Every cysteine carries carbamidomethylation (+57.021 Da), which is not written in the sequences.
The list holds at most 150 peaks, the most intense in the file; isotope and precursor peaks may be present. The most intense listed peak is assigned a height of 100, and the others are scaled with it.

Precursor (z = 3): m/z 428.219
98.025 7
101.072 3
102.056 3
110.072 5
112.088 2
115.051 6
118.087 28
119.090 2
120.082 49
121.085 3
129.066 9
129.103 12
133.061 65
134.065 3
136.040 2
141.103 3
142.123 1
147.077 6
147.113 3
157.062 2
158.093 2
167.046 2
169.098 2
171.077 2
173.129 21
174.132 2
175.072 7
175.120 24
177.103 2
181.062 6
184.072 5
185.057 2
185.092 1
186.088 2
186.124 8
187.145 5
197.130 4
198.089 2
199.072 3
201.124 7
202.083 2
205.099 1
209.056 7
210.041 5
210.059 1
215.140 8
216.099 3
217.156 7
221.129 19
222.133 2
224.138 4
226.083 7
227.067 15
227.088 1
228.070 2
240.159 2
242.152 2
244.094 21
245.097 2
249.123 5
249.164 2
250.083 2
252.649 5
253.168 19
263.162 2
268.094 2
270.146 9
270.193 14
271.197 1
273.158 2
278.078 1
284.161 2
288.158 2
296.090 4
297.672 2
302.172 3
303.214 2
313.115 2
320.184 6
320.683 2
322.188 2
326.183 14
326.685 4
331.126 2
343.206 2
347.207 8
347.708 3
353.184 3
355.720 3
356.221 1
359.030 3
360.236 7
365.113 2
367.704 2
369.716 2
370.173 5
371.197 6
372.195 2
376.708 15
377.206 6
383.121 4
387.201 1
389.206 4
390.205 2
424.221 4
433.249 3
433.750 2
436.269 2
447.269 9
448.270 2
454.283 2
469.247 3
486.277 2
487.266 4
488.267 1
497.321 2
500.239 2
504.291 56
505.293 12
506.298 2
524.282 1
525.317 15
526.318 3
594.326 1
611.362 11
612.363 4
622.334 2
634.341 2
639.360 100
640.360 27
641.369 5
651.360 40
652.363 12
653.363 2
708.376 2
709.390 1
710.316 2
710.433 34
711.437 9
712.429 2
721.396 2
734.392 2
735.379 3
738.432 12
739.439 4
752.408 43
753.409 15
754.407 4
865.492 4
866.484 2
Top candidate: DQSSITFGSGKR
Certainty: 99%
Competing matches: none found
Modifications: none | Chemical formula: C53H87N17O20 | Matched intensity: 41% | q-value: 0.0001 | Protein match: YfdX protein (kuste3993, Q1Q417) | Position in protein: 47-58 | Species: Kuenenia stuttgartiensis | Observed mass: 1281.635 Da
Annotated peaks: 101.07 [imm Q] | 112.09 [imm R-17] | 120.08 [imm F] | 121.09 [imm F M+1] | 158.09 [y1-17] | 175.12 [y1] | 184.07 [internal GSG-18] | 202.08 [internal GSG] | 216.10 [a2] | 224.14 [y4^2] | 226.08 [b2-18] | 227.07 [b2-17] | 227.09 [b2-18 M+1] | 228.07 [b2-17 M+1] | 244.09 [b2] | 245.10 [b2 M+1] | 252.65 [y5^2] | 270.15 [internal SSI-18] | 273.16 [internal SGK] | 284.16 [internal SIT-18] | 288.16 [internal SSI] | 302.17 [internal SIT] | 303.21 [y2] | 313.12 [b3-18] | 326.18 [y6^2] | 326.69 [y6^2 M+1] | 331.13 [b3] | 343.21 [y3-17] | 360.24 [y3] | 367.70 [y7-18^2] | 376.71 [y7^2] | 377.21 [y7^2 M+1] | 389.21 [internal SSIT] | 433.25 [y8^2] | 433.75 [y8^2 M+1] | 447.27 [y4] | 448.27 [y4 M+1] | 486.28 [y5-18] | 487.27 [y5-17] | 488.27 [y5-17 M+1] | 504.29 [y5] | 505.29 [y5 M+1] | 506.30 [y5 M+2] | 651.36 [y6] | 652.36 [y6 M+1] | 653.36 [y6 M+2] | 734.39 [y7-18] | 735.38 [y7-17] | 752.41 [y7] | 753.41 [y7 M+1] | 754.41 [y7 M+2] | 865.49 [y8]

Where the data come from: Organisms in this study: Candidatus Kuenenia stuttgartensis and Candidatus Brocadia sapporoensis. Protease: trypsin. Instrument: Q Exactive; fragmentation: HCD.